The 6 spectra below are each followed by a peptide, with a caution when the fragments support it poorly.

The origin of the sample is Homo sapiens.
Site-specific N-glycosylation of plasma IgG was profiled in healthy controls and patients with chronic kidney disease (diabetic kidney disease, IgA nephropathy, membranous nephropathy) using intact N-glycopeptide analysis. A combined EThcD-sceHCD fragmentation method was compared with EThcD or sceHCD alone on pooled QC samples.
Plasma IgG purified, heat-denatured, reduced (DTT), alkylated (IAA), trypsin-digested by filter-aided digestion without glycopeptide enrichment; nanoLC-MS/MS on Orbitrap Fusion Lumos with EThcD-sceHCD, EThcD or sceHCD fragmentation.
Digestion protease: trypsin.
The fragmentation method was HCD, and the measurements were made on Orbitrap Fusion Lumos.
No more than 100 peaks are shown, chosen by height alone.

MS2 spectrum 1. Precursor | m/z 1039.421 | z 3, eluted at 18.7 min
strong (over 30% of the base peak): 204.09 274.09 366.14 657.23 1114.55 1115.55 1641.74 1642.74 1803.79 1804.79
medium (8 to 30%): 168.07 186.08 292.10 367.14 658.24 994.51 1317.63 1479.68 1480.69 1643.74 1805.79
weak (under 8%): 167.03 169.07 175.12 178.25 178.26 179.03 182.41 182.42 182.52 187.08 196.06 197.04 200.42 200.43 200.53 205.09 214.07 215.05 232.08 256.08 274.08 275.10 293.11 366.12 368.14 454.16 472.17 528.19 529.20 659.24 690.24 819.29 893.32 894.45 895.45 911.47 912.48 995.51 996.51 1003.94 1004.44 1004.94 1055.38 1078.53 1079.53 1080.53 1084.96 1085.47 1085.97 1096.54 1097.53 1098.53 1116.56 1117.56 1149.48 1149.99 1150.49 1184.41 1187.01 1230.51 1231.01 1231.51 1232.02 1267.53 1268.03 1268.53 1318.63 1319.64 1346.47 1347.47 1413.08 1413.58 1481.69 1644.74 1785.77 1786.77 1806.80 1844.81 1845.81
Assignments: nothing assigned
Likeliest peptide: not identified

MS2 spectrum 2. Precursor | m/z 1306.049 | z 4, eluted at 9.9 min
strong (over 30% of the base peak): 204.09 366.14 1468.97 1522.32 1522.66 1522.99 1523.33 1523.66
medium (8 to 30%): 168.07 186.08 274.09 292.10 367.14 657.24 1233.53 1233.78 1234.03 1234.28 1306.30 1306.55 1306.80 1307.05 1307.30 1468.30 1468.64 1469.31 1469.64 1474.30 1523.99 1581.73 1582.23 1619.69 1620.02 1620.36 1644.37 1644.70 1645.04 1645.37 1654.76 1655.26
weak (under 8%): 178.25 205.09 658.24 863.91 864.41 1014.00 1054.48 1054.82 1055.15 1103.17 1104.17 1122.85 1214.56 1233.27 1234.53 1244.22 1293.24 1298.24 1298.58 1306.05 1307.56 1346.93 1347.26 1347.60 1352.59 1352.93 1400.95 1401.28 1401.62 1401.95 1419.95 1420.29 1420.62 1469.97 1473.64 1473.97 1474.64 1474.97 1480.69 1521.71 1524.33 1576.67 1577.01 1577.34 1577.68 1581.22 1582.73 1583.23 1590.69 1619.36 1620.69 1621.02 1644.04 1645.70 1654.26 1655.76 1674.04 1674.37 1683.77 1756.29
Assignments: nothing assigned
Likeliest peptide: no reliable match

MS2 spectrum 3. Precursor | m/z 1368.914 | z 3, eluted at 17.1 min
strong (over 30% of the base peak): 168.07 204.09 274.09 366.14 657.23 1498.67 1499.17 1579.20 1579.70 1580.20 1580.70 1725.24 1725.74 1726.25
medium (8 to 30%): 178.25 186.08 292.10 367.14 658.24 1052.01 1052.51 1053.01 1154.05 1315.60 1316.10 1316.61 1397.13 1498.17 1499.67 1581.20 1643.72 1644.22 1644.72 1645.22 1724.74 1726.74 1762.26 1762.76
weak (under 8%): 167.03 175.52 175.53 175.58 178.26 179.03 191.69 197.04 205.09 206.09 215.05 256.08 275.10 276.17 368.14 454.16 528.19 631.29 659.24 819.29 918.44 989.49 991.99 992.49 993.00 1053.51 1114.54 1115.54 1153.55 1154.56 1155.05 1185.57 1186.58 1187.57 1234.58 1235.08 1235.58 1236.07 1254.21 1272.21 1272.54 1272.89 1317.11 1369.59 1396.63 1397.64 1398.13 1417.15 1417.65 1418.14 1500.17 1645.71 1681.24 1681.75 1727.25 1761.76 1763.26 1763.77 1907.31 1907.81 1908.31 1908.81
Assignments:
168.07 → oxonium HexNAc-2H2O
186.08 → oxonium HexNAc-H2O
204.09 → oxonium HexNAc
205.09 → oxonium HexNAc iso1
206.09 → oxonium HexNAc iso2
274.09 → oxonium NeuAc-H2O
275.10 → oxonium NeuAc-H2O iso1
276.17 → y2
292.10 → oxonium NeuAc
366.14 → oxonium HexHexNAc
367.14 → oxonium HexHexNAc iso1
368.14 → oxonium HexHexNAc iso2
528.19 → oxonium Hex2HexNAc
631.29 → b5
657.23 → oxonium HexHexNAcNeuAc
658.24 → oxonium HexHexNAcNeuAc iso1
659.24 → oxonium HexHexNAcNeuAc iso2
1052.01 → Y1^2
1052.51 → Y1^2 iso1
1053.01 → Y1^2 iso2
1053.51 → Y1^2 iso3
1114.54 → b9
1115.54 → b9 iso1
1153.55 → Y2^2
1154.05 → Y2^2 iso1
1154.56 → Y2^2 iso2
1155.05 → Y2^2 iso3
1185.57 → b10
1186.58 → b10 iso1
1187.57 → b10 iso2
1234.58 → Y3^2
1235.08 → Y3^2 iso1
1235.58 → Y3^2 iso2
1236.07 → Y3^2 iso3
1315.60 → Y4^2
1316.10 → Y4^2 iso1
1316.61 → Y4^2 iso2
1317.11 → Y4^2 iso3
1396.63 → Y5^2
1397.13 → Y5^2 iso1
1397.64 → Y5^2 iso2
1398.13 → Y5^2 iso3
Likeliest peptide: KVC[Carbamidomethyl]QDC[Carbamidomethyl]PLLAPLN[Glycan:HexNAc4Hex5NeuAc2]DTR
Estimated probability: 90%

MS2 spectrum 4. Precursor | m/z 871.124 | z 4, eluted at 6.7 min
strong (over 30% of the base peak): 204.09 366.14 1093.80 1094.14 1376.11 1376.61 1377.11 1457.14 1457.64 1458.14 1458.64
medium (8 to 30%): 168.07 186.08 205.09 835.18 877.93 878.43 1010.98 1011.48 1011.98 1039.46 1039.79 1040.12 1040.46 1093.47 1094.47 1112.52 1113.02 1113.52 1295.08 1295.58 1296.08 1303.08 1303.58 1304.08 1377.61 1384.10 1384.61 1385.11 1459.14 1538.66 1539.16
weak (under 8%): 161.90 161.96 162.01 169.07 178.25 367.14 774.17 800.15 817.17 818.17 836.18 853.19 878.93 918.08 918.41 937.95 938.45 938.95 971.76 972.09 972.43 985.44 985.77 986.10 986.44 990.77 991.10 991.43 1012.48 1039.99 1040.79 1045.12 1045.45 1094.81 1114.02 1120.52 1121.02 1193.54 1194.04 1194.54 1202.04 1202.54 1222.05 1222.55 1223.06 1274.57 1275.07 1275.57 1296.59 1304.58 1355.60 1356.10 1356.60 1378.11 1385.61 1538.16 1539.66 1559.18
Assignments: nothing assigned
Likeliest peptide: no reliable match

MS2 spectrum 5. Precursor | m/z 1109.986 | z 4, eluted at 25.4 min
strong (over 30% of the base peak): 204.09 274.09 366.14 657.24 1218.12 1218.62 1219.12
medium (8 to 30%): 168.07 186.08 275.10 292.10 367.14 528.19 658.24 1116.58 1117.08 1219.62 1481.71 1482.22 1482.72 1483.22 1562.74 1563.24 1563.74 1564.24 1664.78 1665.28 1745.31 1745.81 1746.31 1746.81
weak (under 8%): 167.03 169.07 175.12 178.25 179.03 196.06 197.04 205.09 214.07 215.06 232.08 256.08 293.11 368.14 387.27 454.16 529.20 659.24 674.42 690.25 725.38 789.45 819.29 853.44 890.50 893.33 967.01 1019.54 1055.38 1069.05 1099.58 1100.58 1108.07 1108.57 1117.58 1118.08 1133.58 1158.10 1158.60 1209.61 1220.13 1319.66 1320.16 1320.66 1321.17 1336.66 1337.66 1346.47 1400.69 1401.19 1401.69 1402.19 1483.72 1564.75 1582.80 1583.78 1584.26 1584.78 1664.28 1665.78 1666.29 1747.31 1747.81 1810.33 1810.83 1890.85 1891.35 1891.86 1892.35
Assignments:
168.07 → oxonium HexNAc-2H2O
169.07 → oxonium HexNAc-2H2O iso1
175.12 → y1
186.08 → oxonium HexNAc-H2O
204.09 → oxonium HexNAc
205.09 → oxonium HexNAc iso1
274.09 → oxonium NeuAc-H2O
275.10 → oxonium NeuAc-H2O iso1
292.10 → oxonium NeuAc
293.11 → oxonium NeuAc iso1
366.14 → oxonium HexHexNAc
367.14 → oxonium HexHexNAc iso1
368.14 → oxonium HexHexNAc iso2
387.27 → y3
528.19 → oxonium Hex2HexNAc
529.20 → oxonium Hex2HexNAc iso1
657.24 → oxonium HexHexNAcNeuAc
658.24 → oxonium HexHexNAcNeuAc iso1
659.24 → oxonium HexHexNAcNeuAc iso2
674.42 → y6
725.38 → b7
789.45 → y7
853.44 → b8
890.50 → y8
967.01 → y17^2
1019.54 → y9
1099.58 → b10
1100.58 → b10 iso1
1116.58 → Y0^2
1117.08 → Y0^2 iso1
1117.58 → Y0^2 iso2
1118.08 → Y0^2 iso3
1133.58 → y10
1218.12 → Y1^2
1218.62 → Y1^2 iso1
1219.12 → Y1^2 iso2
1219.62 → Y1^2 iso3
1319.66 → Y2^2
1320.16 → Y2^2 iso1
1320.66 → Y2^2 iso2
1321.17 → Y2^2 iso3
1400.69 → Y3^2
1401.19 → Y3^2 iso1
1401.69 → Y3^2 iso2
1402.19 → Y3^2 iso3
1481.71 → Y4^2
1482.22 → Y4^2 iso1
1482.72 → Y4^2 iso2
1483.22 → Y4^2 iso3
1562.74 → Y5^2
1563.24 → Y5^2 iso1
1563.74 → Y5^2 iso2
1564.24 → Y5^2 iso3
Likeliest peptide: LDAPTNLQFVN[Glycan:HexNAc4Hex5NeuAc2]ETDSTVLVR
Estimated probability: 90%

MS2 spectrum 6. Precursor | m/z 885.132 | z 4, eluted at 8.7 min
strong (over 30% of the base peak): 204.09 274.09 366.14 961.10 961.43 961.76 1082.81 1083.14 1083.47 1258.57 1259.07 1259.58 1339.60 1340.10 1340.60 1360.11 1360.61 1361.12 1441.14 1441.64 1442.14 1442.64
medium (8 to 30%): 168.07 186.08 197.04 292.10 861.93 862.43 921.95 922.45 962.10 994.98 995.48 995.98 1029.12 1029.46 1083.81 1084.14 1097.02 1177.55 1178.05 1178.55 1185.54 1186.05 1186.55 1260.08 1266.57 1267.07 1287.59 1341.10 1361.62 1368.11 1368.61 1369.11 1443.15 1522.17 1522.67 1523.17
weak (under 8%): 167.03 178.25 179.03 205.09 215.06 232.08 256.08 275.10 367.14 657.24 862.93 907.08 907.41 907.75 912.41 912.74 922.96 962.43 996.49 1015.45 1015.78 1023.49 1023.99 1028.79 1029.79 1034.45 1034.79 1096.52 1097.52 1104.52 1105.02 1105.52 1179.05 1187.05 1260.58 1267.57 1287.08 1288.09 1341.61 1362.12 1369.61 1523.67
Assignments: nothing assigned
Likeliest peptide: unidentified